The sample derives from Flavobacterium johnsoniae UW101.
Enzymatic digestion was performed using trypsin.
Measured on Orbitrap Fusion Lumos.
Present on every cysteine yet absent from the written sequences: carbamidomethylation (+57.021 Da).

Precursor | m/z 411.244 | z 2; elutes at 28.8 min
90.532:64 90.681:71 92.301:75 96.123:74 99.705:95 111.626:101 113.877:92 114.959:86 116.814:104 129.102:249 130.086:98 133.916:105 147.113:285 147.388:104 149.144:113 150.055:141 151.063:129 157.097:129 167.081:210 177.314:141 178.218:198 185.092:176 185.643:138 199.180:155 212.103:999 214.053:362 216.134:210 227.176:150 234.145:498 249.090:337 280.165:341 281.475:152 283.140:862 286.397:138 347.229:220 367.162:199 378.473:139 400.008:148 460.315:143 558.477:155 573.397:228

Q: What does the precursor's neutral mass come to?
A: With 1.00728 as the proton mass, (m/z − 1.00728) × 2 = 820.473 Da.

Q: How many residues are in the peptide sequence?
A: The peptide has 7 residues.

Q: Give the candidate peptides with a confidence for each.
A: TM(ox)ILISK 99%

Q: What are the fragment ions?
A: y1 at 147.113, y2 at 234.145, y3 at 347.229, y4 at 460.315, y5 at 573.397, b2 at 249.090, y1-H2O at 129.102, y1-NH3 at 130.086, y2-H2O at 216.134, b2-CH4SO at 185.092